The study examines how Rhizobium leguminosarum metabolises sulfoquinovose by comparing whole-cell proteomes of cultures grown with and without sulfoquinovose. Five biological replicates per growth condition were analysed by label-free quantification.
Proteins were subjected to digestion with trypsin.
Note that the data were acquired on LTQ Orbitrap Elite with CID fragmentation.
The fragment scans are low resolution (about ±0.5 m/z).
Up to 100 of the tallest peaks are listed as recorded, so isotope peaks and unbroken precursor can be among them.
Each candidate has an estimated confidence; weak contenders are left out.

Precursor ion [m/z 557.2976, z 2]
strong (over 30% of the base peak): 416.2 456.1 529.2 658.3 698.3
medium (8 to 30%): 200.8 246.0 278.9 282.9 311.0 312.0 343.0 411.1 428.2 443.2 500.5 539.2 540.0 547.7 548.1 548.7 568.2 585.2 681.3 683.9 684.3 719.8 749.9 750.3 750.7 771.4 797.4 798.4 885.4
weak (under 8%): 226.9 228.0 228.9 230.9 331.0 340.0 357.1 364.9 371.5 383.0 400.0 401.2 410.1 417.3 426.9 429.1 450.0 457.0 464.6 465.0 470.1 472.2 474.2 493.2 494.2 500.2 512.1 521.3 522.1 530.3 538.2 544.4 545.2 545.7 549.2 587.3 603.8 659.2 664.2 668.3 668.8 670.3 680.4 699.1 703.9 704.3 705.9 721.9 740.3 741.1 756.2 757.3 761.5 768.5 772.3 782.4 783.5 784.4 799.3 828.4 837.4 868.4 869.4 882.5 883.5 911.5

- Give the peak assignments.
  b3 (343.0), y4 (416.2), y4 isotope (417.3), a4 (428.2), y8^2 (443.2), b4 (456.1), b4 isotope (457.0), y5 (529.2), y5 isotope (530.3), precursor-H2O^2 (548.1), b5-NH3 (568.2), b5 (585.2), y6 (658.3), y6 isotope (659.2), b6-NH3 (681.3), b6 (698.3), b6 isotope (699.1), y7 (771.4), y7 isotope (772.3), y8-NH3 (868.4), y8 (885.4)

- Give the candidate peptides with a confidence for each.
  1) DINIEIPSGR, 99%

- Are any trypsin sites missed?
  None.